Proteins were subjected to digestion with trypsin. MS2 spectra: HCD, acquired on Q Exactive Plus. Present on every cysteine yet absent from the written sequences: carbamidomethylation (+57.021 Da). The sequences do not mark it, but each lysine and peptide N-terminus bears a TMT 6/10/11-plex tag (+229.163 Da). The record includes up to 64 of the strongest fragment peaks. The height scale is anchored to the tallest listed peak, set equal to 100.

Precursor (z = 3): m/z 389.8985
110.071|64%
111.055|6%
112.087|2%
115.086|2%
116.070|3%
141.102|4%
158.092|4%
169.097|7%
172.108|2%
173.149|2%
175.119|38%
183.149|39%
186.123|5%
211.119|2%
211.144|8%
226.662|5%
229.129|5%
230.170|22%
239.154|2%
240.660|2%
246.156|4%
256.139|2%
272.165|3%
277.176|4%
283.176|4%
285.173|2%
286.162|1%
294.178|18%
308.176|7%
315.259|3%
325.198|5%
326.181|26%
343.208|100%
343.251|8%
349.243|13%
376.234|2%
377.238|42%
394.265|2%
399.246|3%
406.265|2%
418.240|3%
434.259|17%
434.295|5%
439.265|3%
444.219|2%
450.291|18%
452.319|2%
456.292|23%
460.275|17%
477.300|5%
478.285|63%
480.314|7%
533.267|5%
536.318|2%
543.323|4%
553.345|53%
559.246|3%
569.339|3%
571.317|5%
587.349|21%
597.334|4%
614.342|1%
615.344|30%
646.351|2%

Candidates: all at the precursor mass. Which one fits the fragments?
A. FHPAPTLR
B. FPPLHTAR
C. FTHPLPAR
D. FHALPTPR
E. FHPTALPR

C, which is FTHPLPAR.

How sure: 99%
Peak identities:
  343.208 y3
  110.071 imm(H)
  478.285 b2
  553.345 y5
  377.238 b1
  183.149 int. PL-CO
  175.119 y1
  615.344 b3
  326.181 y3-NH3
  456.292 y4
  230.170 tag ion
  587.349 a3
  450.291 a2
  460.275 b2-H2O
  349.243 a1
  211.144 int. PL
  308.176 b3++
  169.097 int. PA
  325.198 y3-H2O
  229.129 y2-NH3
  158.092 y1-NH3
  597.334 b3-H2O
  141.102 int. PA-CO
  246.156 y2
  277.176 y5++
  439.265 y4-NH3
  172.108 y3++
  536.318 y5-NH3
  112.087 imm(R-NH3)